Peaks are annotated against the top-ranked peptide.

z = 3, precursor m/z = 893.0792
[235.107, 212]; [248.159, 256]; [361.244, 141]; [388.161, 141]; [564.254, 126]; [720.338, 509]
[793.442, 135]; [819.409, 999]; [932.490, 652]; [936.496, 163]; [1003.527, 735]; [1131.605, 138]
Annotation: 235.107 b2+; 248.159 y2+; 361.244 y3+; 388.161 GMQA internal; 720.338 y6+; 819.409 y7+; 932.490 y8+; 1003.527 y9+
First choice: FSLDDMLSFAAC[Carbamidomethyl]GMQAIVDDEITK
Posterior probability: 0.90
Other candidates: none in contention
Mods: carbamidomethylation on C12 | Molecular formula: C115H181N27O40S3 | Theoretical neutral mass: 2676.2121 Da | Mass error: +1.4 ppm | Intensity explained: 87% | Cleavages seen: 7 of 23 | Source protein: Phospholipid/glycerol acyltransferase domain-containing protein (TRIADDRAFT_50933, B3S8V7) | Residues whose order the peaks leave open: F1-S2, L3-Q15, D19-E21, T23-K24

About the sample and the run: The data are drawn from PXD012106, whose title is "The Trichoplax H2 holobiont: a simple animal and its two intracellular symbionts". Organism(s): Trichoplax sp. H2. FASP digestion of pooled Trichoplax (10 or 30 animals), 0.8-3 ug peptide, nanoLC 75 cm C18 column with 460 min gradient, Q Exactive Plus. Sample details: material: whole animals. enzyme=trypsin. Frag. method: HCD.